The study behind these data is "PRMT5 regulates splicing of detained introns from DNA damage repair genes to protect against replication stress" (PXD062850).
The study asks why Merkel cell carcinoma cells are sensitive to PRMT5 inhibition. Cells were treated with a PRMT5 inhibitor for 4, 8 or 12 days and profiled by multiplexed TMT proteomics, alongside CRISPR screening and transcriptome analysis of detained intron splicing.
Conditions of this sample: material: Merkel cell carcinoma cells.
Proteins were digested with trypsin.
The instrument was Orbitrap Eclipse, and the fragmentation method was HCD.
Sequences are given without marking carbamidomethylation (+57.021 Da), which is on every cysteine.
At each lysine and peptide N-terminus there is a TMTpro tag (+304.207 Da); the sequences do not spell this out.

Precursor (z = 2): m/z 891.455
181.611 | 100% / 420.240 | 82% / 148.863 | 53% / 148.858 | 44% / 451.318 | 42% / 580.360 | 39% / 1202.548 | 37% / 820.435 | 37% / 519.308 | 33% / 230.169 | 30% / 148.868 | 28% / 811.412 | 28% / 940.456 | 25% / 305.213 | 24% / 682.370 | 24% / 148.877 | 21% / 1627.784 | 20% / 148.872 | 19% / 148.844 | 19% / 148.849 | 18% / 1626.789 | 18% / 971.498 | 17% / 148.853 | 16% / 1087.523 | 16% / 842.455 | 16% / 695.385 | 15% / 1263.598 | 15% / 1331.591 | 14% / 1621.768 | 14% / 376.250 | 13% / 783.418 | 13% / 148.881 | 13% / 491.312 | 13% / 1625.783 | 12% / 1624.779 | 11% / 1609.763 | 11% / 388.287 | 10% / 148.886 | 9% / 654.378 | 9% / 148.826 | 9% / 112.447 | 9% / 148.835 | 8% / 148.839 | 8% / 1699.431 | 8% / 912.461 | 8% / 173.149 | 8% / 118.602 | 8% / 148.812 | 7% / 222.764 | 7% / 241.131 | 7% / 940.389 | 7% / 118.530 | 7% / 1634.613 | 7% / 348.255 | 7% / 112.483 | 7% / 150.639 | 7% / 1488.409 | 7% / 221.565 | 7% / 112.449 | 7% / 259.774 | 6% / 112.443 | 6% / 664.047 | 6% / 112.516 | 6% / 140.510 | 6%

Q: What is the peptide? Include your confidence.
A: DVYEEFDEK (0.99)

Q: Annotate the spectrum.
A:
- b1, 420.240
- y1, 451.318
- y2, 580.360
- b7, 1202.548
- b2, 519.308
- b4, 811.412
- b5, 940.456
- tag ion, 305.213
- b3, 682.370
- y5, 971.498
- b6, 1087.523
- y4, 842.455
- y3, 695.385
- y7, 1263.598
- b8, 1331.591
- a4, 783.418
- a2, 491.312
- a3, 654.378
- a5, 912.461